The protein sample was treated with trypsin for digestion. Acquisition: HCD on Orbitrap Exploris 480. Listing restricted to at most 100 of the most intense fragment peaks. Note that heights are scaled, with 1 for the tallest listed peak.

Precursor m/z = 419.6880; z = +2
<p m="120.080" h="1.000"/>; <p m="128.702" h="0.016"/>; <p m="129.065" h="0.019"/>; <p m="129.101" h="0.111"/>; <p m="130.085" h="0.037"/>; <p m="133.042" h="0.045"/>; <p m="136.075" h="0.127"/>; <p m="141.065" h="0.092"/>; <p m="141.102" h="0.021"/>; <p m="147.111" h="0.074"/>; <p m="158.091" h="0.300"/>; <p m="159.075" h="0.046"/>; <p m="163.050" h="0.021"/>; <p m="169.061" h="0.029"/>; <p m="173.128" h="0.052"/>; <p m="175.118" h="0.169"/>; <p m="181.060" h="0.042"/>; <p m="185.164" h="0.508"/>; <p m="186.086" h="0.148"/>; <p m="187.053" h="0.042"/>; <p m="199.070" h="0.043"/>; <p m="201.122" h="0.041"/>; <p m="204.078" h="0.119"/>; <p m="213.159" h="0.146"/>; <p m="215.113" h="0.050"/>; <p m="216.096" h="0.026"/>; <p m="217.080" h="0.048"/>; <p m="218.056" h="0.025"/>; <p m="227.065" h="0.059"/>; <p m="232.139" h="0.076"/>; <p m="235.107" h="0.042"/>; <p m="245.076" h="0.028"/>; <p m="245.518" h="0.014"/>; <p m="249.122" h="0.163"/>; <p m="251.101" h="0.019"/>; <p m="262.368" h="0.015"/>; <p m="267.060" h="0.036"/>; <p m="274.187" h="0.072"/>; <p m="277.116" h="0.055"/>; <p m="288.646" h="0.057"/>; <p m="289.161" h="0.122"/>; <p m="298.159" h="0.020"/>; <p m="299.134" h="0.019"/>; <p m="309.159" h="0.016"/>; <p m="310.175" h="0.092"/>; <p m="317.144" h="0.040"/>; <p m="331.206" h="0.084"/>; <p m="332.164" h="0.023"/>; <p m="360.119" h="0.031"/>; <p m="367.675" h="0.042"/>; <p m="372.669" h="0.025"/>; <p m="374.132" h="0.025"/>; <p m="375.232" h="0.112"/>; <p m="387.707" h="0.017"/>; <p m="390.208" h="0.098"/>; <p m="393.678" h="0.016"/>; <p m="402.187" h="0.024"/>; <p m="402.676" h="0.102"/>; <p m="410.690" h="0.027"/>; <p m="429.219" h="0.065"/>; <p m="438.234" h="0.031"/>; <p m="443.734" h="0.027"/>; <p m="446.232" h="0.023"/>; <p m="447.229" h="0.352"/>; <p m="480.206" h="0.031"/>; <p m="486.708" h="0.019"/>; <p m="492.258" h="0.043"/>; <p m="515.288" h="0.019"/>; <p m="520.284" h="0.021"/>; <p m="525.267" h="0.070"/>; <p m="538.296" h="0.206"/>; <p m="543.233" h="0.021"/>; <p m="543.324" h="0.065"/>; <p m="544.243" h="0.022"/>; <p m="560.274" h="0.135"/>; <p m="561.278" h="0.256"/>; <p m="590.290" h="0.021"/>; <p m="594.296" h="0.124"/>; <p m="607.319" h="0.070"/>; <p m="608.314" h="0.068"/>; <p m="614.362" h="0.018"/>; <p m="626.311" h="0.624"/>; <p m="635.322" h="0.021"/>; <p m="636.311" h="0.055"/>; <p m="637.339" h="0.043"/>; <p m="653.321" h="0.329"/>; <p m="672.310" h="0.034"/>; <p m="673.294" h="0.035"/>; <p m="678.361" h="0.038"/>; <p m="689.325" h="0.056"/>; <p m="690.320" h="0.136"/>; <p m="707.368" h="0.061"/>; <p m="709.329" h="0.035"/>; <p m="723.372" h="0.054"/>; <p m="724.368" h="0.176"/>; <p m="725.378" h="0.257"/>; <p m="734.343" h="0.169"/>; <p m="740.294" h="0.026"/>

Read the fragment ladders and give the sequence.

The precursor's neutral mass is 837.361 Da, given m/z 419.6880 and charge 2+.

The y ladder begins at 19.018 (water plus a proton) and is read from the C-terminus:
y1 175.118: +156.100 = R
y2 232.139: +57.021 = G
y3 289.161: +57.022 = G
y4 390.208: +101.047 = T
y5 447.229: +57.021 = G
y6 594.296: +147.067 = F
y7 709.329: +115.033 = D
Difference between MH+ and the last y ion: 129.04 = E

Peptide: EDFGTGGR | calculated mass: 837.362 Da.

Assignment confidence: almost certain, 99%
Annotation: 175.118 is y1, 232.139 is y2, 289.161 is y3, 390.208 is y4, 447.229 is y5, 594.296 is y6, 709.329 is y7, 245.076 is b2, 158.091 is y1-NH3, 215.113 is y2-NH3, 429.219 is y5-H2O, 288.646 is y6-H2O²⁺, 227.065 is b2-H2O, 374.132 is b3-H2O, 217.080 is a2, 216.096 is internal GTG, 120.080 is imm F